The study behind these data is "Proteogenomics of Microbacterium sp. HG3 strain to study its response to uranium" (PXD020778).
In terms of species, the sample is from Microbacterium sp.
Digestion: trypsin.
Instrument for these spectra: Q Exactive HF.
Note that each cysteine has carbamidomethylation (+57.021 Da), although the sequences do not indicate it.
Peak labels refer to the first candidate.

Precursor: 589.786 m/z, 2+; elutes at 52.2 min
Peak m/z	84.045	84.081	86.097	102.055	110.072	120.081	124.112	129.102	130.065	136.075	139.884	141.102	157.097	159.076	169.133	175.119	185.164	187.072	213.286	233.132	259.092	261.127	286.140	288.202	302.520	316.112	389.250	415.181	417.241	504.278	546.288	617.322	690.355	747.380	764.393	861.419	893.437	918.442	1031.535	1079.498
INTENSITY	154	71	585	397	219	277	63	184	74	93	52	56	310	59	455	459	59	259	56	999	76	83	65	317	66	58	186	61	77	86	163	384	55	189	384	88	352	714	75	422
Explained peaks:
84.045,imm(E-H2O)
86.097,imm(L/I)
102.055,imm(E)
120.081,imm(F)
129.102,a2
157.097,b2
159.076,GE-CO internal
175.119,y1
187.072,GE internal
259.092,EE internal
286.140,b3
288.202,y2
316.112,GEE internal
415.181,b4
417.241,y3
546.288,y4
617.322,y5
764.393,y6
893.437,y7
1079.498,y9
Proposed peptides:
1) VGEEFAEELR [99%]
Modified residues: none
Elemental formula: C51H79N13O19
Theoretical neutral mass: 1177.5615 Da
Matched intensity: 57%
Bond coverage: 9 of 9
Residues the ladder does not order: none